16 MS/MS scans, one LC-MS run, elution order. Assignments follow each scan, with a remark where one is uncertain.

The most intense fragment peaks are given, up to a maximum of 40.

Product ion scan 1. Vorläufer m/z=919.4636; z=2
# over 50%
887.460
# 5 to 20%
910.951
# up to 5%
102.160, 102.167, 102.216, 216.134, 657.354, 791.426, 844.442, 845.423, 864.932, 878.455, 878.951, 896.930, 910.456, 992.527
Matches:
- ALSKQEM(+15.99)ASASSSQR(+28.03)GR	long shot, 30%
Peak annotations: b6 657.35; parent-CH4SO^2 887.46; parent-H2O^2 910.46; parent-NH3^2 910.95

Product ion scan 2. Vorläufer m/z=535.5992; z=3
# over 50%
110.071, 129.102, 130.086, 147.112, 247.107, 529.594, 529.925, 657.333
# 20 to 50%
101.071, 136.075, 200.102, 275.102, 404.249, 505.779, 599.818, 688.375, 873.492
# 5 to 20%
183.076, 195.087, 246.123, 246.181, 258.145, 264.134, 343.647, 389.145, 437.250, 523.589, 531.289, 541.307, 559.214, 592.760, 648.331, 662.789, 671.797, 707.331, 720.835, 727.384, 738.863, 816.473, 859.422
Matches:
- QYDSTHGKFHGTVK	near certain, 99%
Organism: Homo sapiens
Peak annotations: a1 101.07; imm. H 110.07; y1-H2O 129.10; y1-NH3 130.09; imm. Y 136.08; y1 147.11; int. HG 195.09; y2 246.18; int. GTV 258.15; a2 264.13; b2-NH3 275.10; b3-H2O 389.15; y4 404.25; y8^2 437.25; y9^2 505.78; parent-H2O^3 529.59; parent-NH3^3 529.93; y5 541.31; b10-NH3^2 592.76; y11^2 599.82; y12-H2O^2 648.33; y12^2 657.33; b12-NH3^2 671.80; y6 688.38; b13-H2O^2 720.84; y13^2 738.86; y7 816.47; y8 873.49

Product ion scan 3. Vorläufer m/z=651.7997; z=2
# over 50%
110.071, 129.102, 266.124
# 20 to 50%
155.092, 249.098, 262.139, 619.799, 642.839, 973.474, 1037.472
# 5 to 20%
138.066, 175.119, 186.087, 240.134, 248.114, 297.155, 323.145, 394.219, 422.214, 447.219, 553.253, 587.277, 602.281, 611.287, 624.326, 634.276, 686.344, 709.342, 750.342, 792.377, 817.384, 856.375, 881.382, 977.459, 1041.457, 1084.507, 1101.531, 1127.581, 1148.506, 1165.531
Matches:
- HQGVMVGM(+15.99)GQKD	near certain, 99%
Peak annotations: imm. H 110.07; int. QG 186.09; b2-H2O 248.11; b2-NH3 249.10; y2 262.14; b2 266.12; b3 323.15; a4 394.22; b4 422.21; y4 447.22; b5 553.25; y6-CH4SO 587.28; parent-CH4SO^2 619.80; y7-CH4SO 686.34; b7 709.34; y7 750.34; b8-CH4SO 792.38; y8-CH4SO 817.38; b8 856.38; y8 881.38; y10-CH4SO 973.47; b10-CH4SO 977.46; y10 1037.47; b10 1041.46; y11-CH4SO 1101.53; y11-NH3 1148.51; y11 1165.53

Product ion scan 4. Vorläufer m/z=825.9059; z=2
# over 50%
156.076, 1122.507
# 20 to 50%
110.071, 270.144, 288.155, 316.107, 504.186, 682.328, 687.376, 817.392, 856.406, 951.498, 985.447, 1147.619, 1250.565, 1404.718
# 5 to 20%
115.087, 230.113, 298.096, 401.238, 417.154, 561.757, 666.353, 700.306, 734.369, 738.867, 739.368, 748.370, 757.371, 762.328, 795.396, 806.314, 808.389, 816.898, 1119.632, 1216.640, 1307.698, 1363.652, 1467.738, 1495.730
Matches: no confident match

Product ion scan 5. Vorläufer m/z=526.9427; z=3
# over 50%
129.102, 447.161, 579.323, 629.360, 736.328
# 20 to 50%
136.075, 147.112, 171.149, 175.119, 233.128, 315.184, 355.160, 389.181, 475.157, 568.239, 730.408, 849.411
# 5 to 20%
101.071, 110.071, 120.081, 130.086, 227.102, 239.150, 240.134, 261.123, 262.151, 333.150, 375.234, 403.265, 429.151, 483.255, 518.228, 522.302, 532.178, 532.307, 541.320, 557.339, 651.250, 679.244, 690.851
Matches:
- PYQYP(+15.99)ALTPEQKK	toss-up, 45%
Peak annotations: imm. Q 101.07; y1-H2O 129.10; y1-NH3 130.09; imm. Y 136.08; y1 147.11; a2 233.13; b2 261.12; y5^2 315.18; int. PEQ 355.16; b3 389.18; y3 403.27; int. PEQK 483.26; y4 532.31; int. YQYP(+15.99) 568.24; y5 629.36; y6 730.41; b6 736.33; b7 849.41

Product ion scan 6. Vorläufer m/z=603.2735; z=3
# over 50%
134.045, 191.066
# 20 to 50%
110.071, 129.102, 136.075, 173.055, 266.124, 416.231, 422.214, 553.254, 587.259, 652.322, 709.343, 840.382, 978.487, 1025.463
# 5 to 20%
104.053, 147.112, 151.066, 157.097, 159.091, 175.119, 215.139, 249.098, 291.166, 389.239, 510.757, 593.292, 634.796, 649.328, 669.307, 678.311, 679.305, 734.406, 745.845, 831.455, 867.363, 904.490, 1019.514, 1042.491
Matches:
- HQGVMVGMGQKDSYVGD	near certain, 99%
Peak annotations: imm. M 104.05; imm. H 110.07; int. GV-CO 129.10; y1 134.05; imm. Y 136.08; int. GV 157.10; y2-H2O 173.06; y2 191.07; b2-NH3 249.10; b2 266.12; b4 422.21; b5 553.25; b12^2 634.80; b6 652.32; b13-H2O^2 669.31; b13^2 678.31; b7 709.34; b8 840.38; b10 1025.46

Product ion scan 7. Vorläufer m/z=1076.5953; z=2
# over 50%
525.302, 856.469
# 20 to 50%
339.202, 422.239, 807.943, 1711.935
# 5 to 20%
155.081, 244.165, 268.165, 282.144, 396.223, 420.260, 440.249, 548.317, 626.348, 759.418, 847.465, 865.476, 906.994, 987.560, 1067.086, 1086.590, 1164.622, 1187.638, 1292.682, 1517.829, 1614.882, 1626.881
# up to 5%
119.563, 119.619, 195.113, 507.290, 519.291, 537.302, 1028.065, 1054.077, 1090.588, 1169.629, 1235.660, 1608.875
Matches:
- GGLATPHPKGAPTTPAATPPSPK as its M+1 isotope	toss-up, 45%
- GGLATPPHKGAPTTPAATPPSPK as its M+1 isotope	long shot, 25%
The order of two neighbouring residues is in doubt.
Peak annotations (best match): y2 244.17; int. PPS 282.14; y5-H2O 507.29; y5 525.30; y6 626.35; y16^2 759.42; y9-H2O 847.47; y9 865.48; y12 1164.62; y13 1235.66; y14 1292.68; y16 1517.83

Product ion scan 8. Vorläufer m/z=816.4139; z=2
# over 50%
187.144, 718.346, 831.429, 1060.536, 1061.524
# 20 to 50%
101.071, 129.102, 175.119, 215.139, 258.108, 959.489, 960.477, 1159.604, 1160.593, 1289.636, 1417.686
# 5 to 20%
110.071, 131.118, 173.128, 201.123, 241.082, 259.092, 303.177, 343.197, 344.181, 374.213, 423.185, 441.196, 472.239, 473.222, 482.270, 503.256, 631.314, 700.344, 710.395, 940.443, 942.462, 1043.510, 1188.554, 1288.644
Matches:
- TLQ(+0.98)EVTQLSQEAQR	likely, 75%
- TLQEVTQ(+0.98)LSQEAQR	long shot, 15%
The fragments leave the site open.
Organism: Homo sapiens
Peak annotations (best match): imm. Q 101.07; int. VT-CO 173.13; y1 175.12; a2 187.14; int. VT 201.12; b2 215.14; int. Q(+0.98)E-H2O 241.08; int. QE 258.11; int. Q(+0.98)E 259.09; y2 303.18; int. TQL 343.20; b3 344.18; y3 374.21; b4 473.22; y4 503.26; y5 631.31; y6 718.35; y7 831.43; y8-NH3 942.46; y8 959.49; y9-NH3 1043.51; y9 1060.54; y10 1159.60; y11 1288.64; y12 1417.69

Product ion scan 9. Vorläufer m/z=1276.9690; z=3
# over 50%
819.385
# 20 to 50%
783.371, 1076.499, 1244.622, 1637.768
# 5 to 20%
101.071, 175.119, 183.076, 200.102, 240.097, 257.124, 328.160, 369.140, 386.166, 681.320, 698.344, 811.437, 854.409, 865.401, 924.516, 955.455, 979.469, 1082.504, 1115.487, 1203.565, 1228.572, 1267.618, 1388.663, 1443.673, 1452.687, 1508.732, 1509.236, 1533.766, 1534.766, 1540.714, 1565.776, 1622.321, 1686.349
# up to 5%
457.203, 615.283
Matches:
- AQQEQLLLQKQ(+0.98)LQQQQQQPPSQLC(+57.02)TAPASSHER as its M+1 isotope	long shot, 35%
- AQQEQLLLQKQLQQQQQQ(+0.98)PPSQLC(+57.02)TAPASSHER as its M+1 isotope	long shot, 10%
- AQQEQLLLQKQLQ(+0.98)QQQQQPPSQLC(+57.02)TAPASSHER as its M+1 isotope	long shot, 10%
- AQQEQLLLQKQLQQ(+0.98)QQQQPPSQLC(+57.02)TAPASSHER as its M+1 isotope	long shot, 10%
Peak annotations (best match): imm. Q 101.07; y1 175.12; b2-NH3 183.08; b2 200.10; int. QQ 257.12; b3 328.16; int. QQE 386.17; b4 457.20; y5 615.28; b6-NH3 681.32; b6 698.34; y7 783.37; b7 811.44; y15^2 819.39; y8 854.41; b8 924.52; y9 955.46; y10 1115.49; y21^2 1203.57; y11 1228.57; y24^2 1388.66; y13 1443.67; y25^2 1452.69; y26^2 1509.24; y14 1540.71; y27^2 1565.78; y28^2 1622.32; y15 1637.77; y29^2 1686.35

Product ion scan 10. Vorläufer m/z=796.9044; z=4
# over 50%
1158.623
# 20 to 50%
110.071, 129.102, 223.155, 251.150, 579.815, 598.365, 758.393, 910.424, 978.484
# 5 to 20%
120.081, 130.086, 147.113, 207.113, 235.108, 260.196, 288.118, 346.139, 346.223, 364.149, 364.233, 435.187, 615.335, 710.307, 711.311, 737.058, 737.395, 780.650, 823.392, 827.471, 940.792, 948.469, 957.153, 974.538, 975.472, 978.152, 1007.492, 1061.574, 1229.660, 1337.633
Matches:
- HLLSDQTDPFNRSPLTM(+15.99)DQIRPNTELK as its M+2 isotope	toss-up, 45%
- HLLSDQTDPFNRSPLTMDQIRP(+15.99)NTELK as its M+2 isotope	long shot, 10%
The fragments leave the site open.
Peak annotations (best match): imm. H 110.07; imm. F 120.08; y1-H2O 129.10; y1-NH3 130.09; y1 147.11; a2 223.16; b2 251.15; y2 260.20; b3-H2O 346.22; b3 364.23; y19^3 758.39; b8 910.42; y25^3 978.15; y25^3 isotope 978.48

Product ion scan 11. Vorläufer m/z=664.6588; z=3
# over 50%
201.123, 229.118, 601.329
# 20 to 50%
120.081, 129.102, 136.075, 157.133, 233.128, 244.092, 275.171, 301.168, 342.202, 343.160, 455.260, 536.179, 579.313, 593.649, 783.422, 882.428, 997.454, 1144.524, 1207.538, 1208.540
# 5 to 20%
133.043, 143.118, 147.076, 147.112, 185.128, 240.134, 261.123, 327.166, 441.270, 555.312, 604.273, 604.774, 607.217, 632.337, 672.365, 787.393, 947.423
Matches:
- DLLVENVPYC(+57.02)DAPTQKQ as its M+2 isotope	near certain, 99%
Organism: Homo sapiens
Peak annotations: imm. C(cam) 133.04; imm. Y 136.08; y1 147.08; a2 201.12; b2 229.12; int. PY-CO 233.13; int. EN 244.09; int. PY 261.12; y2 275.17; y5^2 301.17; int. PTQ 327.17; b3 342.20; int. VEN 343.16; b4 441.27; int. PTQK 455.26; int. PYC(+57.02)D 536.18; y5 601.33; y10^2 604.27; y10^2 isotope 604.77; int. PYC(+57.02)DA 607.22; y6 672.37; b7 783.42; y7 787.39; y8 947.42; y10 1207.54; y10 isotope 1208.54

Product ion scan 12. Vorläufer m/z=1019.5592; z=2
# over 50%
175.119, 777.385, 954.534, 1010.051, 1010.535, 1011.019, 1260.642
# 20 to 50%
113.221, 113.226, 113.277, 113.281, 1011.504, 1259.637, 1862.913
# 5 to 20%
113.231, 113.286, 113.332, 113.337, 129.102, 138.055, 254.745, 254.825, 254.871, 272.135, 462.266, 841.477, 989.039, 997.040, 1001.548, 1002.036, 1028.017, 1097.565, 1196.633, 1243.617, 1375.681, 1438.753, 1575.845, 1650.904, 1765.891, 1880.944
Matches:
- ETRLVLEVAQHLGESTVR as its M+1 isotope	likely, 80%
Peak annotations: y1 175.12; y4 462.27; b7 841.48; y17^2 954.53; parent-H2O^2 1010.05; parent-NH3^2 1010.54; y10 1097.57; y11 1196.63; y13 1438.75; b14 1575.85; y15 1650.90

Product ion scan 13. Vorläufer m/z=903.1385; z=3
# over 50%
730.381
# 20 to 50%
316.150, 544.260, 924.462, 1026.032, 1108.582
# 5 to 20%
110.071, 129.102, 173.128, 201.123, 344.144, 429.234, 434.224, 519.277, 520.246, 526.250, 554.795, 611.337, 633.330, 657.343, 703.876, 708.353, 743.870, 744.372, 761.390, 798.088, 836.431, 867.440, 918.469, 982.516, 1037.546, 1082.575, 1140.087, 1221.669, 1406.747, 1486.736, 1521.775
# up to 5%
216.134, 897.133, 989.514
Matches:
- SLDLDISKTNVN(+0.98)GGAIALGHPLGGSGSR	near certain, 99%
Organism: Homo sapiens
Peak annotations: imm. H 110.07; a2 173.13; b2 201.12; int. SK 216.13; b3 316.15; int. DLD 344.14; b4 429.23; y9^2 434.22; y11^2 519.28; y6 520.25; b5-H2O 526.25; b5 544.26; y12^2 554.80; y13^2 611.34; y7 633.33; b6 657.34; y16^2 703.88; b14^2 708.35; y8 730.38; b15^2 743.87; b7 744.37; y17^2 761.39; y25^3 798.09; y26^3 836.43; y9 867.44; parent-H2O^3 897.13; y20^2 918.47; y10 924.46; y21^2 982.52; b20^2 989.51; y22^2 1026.03; y11 1037.55; y23^2 1082.58; y12 1108.58; y24^2 1140.09; y13 1221.67; y16 1406.75; b15 1486.74; y17 1521.78

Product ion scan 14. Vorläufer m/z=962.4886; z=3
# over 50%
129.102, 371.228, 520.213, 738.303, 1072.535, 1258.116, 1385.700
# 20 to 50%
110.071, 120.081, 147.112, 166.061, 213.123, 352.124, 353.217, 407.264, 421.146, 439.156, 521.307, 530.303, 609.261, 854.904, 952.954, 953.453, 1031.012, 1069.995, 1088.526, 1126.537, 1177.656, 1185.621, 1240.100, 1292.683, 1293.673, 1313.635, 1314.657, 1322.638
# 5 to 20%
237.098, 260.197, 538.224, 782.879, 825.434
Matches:
- KIEPELDGSAQ(+0.98)VTSHDASTNGLINFIK	likely, 80%
Peak annotations: imm. H 110.07; imm. F 120.08; y1-H2O 129.10; y1 147.11; y2 260.20; b3-H2O 353.22; b3 371.23; y3 407.26; y4 521.31; b7 825.43; b16^2 854.90; y20^2 1031.01; b21^2 1070.00; y21^2 1088.53; b22^2 1126.54; y11 1177.66; b24^2 1240.10; y24^2 1258.12; y12 1292.68; b25^2 1313.64; y25^2 1322.64

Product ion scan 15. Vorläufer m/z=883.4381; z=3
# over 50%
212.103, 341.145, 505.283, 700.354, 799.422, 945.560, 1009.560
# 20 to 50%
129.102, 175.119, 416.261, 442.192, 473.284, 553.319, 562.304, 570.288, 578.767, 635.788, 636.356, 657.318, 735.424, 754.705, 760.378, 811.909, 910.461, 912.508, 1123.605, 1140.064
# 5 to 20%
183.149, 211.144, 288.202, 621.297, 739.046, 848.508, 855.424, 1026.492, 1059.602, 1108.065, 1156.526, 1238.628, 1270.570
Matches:
- C(+39.99)IIPNETKSPGVMDNPLVM(+15.99)HQLR	likely, 70%
Peak annotations: y1 175.12; int. IP-CO 183.15; int. IP 211.14; int. PN 212.10; y2 288.20; int. PNE 341.15; y3 416.26; int. PNET 442.19; y8-CH4SO^2 473.28; y8^2 505.28; y4 553.32; y9^2 562.30; int. PNETK 570.29; y5-CH4SO 636.36; int. PNETKS 657.32; y5 700.35; y6-CH4SO 735.42; y20^3 760.38; y6 799.42; y14^2 811.91; y7-CH4SO 848.51; y15^2 855.42; y16-H2O^2 910.46; y7 912.51; y8-CH4SO 945.56; y8 1009.56; b9 1026.49; y9-CH4SO 1059.60; y20-CH4SO^2 1108.07; y9 1123.61; y20^2 1140.06; y10 1238.63

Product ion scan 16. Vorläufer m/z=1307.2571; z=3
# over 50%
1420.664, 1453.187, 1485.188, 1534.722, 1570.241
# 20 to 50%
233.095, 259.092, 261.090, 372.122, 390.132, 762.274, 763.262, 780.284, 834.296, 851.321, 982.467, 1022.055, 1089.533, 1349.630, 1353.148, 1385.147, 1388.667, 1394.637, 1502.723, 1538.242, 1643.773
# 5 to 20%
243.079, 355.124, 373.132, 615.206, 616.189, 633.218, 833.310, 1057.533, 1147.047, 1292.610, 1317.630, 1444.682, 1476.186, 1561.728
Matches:
- EMEENFAVEAANYQDTIGRLQDEIQNM(+15.99)KEEMAR as its M+1 isotope	toss-up, 55%
- EMEENFAVEAANYQDTIGRLQDEIQNMKEEM(+15.99)AR as its M+1 isotope	long shot, 35%
The fragments leave the site open.
Organism: Homo sapiens
Peak annotations (best match): a2 233.10; b2-H2O 243.08; int. EE 259.09; b2 261.09; int. EEN-H2O 355.12; b3-H2O 372.12; int. EEN 373.13; b3 390.13; b5-H2O 615.21; b5-NH3 616.19; b5 633.22; b6-H2O 762.27; b6-NH3 763.26; b6 780.28; b7-H2O 833.31; b7-NH3 834.30; b7 851.32; y16^2 982.47; y18-CH4SO^2 1057.53; y18^2 1089.53; y19^2 1147.05; y21^2 1292.61; y22-CH4SO^2 1317.63; y22^2 1349.63; y23-CH4SO^2 1353.15; y23^2 1385.15; y24-CH4SO^2 1388.67; y11 1394.64; y24^2 1420.66; y25-CH4SO^2 1453.19; y25-H2O^2 1476.19; y25^2 1485.19; y26-CH4SO^2 1502.72; y26^2 1534.72; y27-CH4SO^2 1538.24; y27-NH3^2 1561.73; y27^2 1570.24; y28^2 1643.77

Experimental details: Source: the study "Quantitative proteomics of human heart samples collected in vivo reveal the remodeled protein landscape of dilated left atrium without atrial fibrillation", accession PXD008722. Sample source (organism): Homo sapiens. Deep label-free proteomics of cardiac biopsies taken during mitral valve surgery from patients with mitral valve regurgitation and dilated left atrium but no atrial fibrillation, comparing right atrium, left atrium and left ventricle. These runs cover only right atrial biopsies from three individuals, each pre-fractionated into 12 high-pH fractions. The sample: material: right atrium biopsy; clinical group: mitral valve regurgitation; fraction: 3. Cleaved with trypsin. How were the spectra acquired? On Q Exactive, using HCD.